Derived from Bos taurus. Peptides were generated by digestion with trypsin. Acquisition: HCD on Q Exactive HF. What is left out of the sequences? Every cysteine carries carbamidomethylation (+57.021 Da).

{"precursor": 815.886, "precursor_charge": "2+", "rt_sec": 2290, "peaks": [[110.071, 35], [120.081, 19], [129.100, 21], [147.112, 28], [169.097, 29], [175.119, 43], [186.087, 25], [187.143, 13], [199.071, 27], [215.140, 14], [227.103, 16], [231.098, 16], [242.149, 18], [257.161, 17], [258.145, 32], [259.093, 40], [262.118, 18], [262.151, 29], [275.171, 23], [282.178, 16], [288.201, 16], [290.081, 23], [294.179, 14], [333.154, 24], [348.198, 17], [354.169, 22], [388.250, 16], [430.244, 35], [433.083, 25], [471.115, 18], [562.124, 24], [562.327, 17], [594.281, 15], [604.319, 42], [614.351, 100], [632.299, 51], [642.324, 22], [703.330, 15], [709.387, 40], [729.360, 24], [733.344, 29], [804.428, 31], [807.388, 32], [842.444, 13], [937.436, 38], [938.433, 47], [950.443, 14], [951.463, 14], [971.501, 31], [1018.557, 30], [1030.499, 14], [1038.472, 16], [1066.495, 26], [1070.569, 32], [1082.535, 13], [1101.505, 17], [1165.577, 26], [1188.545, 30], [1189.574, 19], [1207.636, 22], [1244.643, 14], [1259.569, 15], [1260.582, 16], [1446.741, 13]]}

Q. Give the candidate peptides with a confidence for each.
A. EELASGDSLSPDPWK
Estimated confidence: 0.99

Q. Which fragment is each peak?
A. 259.093: b2; 430.244: y3; 1188.545: y11; 147.112: y1; 729.360: y6; 642.324: y5; 354.169: b3-H2O; 129.100: y1-H2O; 1101.505: y10; 231.098: a2; 1260.582: y12 13C; 1259.569: y12; 842.444: y7

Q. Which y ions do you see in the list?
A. y1, y3, y5, y6, y7, y10, y11 and y12.

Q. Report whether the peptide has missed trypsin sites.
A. No.

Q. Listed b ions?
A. b2.